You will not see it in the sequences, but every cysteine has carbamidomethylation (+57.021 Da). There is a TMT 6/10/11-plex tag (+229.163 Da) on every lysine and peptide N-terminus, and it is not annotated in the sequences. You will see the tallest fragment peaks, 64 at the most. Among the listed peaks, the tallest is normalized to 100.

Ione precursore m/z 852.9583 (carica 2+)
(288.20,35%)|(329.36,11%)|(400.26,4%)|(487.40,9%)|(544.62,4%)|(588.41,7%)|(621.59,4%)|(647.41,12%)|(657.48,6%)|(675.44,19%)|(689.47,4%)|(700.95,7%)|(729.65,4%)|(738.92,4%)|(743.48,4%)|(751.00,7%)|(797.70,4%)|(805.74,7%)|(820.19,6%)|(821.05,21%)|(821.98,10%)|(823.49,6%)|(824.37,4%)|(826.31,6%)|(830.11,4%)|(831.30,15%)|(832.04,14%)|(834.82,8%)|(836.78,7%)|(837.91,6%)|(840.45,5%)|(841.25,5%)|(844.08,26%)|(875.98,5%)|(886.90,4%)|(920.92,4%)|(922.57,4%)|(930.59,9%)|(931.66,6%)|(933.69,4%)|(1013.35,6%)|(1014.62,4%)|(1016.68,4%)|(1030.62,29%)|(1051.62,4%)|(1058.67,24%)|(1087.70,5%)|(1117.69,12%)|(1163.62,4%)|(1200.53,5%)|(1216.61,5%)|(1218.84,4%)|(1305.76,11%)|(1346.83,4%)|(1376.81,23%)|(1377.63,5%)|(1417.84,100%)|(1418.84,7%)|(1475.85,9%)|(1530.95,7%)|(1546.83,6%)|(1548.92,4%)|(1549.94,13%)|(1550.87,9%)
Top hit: VASTSPGTQPFDIR
Match confidence: almost certain
Theoretical neutral mass: 1703.9045 Da; Share of listed intensity explained: 58%; Bonds covered: 10 of 13; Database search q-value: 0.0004; Source protein: E3 ubiquitin-protein ligase TM129 (Tmem129, Q8K304); Species: Mus musculus; Order taken from the database: G7-T8, P10-D12
Peaks accounted for: [(288.20, "y2"), (329.36, "b1"), (400.26, "b2"), (487.40, "b3"), (588.41, "b4"), (647.41, "y5"), (657.48, "b5-H2O"), (675.44, "b5"), (844.08, "prec-H2O^2"), (930.59, "b8"), (931.66, "b8 13C"), (933.69, "y8"), (1030.62, "y9"), (1058.67, "b9"), (1117.69, "y10"), (1218.84, "y11"), (1305.76, "y12"), (1376.81, "y13"), (1377.63, "y13 13C"), (1417.84, "b12"), (1418.84, "b12 13C"), (1530.95, "b13")]

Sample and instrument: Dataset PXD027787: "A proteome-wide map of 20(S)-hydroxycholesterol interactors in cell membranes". In terms of species, the sample is from Mus musculus. Conditions of this sample: strain: NIH3T3; material: cell lysate; extract: biotinylated 20(S)-hydroxycholesterol probe pulldown; method: TMT10plex labelling, real-time search. Digested with trypsin. Fragmentation mode: CID. Expect fragment mass errors of up to 0.5 m/z.